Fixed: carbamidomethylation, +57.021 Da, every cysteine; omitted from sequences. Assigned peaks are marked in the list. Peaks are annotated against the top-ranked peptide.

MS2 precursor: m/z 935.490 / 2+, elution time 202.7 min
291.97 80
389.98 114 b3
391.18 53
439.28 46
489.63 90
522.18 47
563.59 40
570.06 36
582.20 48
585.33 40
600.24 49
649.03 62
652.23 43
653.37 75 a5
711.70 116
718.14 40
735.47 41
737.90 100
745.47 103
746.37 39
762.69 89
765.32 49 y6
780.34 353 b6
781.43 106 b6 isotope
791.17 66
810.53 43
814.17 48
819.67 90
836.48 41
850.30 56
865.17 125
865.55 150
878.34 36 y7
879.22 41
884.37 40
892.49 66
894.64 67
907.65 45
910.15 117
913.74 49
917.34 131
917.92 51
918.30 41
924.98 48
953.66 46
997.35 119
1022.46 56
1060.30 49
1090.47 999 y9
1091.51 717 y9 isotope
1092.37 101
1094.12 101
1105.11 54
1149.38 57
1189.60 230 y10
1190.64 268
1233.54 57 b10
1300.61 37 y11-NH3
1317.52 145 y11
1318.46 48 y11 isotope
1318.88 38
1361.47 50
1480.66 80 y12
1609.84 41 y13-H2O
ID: LEFYQVPDLQYIVSR (confidence 0.99)
PTMs: none
Molecular formula: C88H132N20O25
Matched intensity: 47%
Backbone bonds with an ion: 7 of 14
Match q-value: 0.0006
Protein match: Holliday junction branch migration complex subunit RuvB (ruvB, P0A813)
Observed mass: 1868.965 Da

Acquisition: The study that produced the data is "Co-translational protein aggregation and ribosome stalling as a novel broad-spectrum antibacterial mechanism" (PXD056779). The material is from Escherichia coli. Proteins were proteolysed with trypsin. Measurements were performed with LTQ Orbitrap Elite as the instrument. Fragment tolerance: 0.5 m/z.